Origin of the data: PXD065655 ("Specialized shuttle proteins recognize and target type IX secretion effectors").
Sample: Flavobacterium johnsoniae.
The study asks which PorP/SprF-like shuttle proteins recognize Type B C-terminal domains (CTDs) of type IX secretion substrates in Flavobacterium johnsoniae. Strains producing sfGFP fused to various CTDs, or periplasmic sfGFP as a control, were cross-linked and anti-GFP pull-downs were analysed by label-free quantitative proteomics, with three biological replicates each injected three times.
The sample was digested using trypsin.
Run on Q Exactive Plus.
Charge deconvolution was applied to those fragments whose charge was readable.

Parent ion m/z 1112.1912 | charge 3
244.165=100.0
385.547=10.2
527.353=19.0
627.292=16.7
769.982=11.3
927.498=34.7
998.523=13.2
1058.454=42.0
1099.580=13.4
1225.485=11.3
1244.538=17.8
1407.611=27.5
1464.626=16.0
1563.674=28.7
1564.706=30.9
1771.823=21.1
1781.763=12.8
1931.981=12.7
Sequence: HGGDIFSTDQWYGVGTGLTNETAGNNDLGIPK
How sure: 0.90
Modifications: none
Formula: C145H216N40O51
Calculated monoisotopic mass: 3333.5538 Da
Precursor error: -0.6 ppm
Intensity explained: 75%
Backbone bonds with an ion: 11 of 31
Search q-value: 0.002
Source protein: SusC-like TonB-dependent receptor (Fjoh_0403, A5FMY7)
Location: 922-953
Protein's organism: Flavobacterium johnsoniae
Measured neutral mass: 3333.552 Da
Order not fixed by the main ion series: H1-F6, S7-Q10, G15-E21, G24-D27, L28-I30, P31-K32
Ion assignments: y2 = 244.17 | y5 = 527.35 | y9 = 927.50 | y10 = 998.52 | y11 = 1099.58 | b6 = 627.29 | b10 = 1058.45 | b11 = 1244.54 | b12 = 1407.61 | b13 = 1464.63 | b14 = 1563.67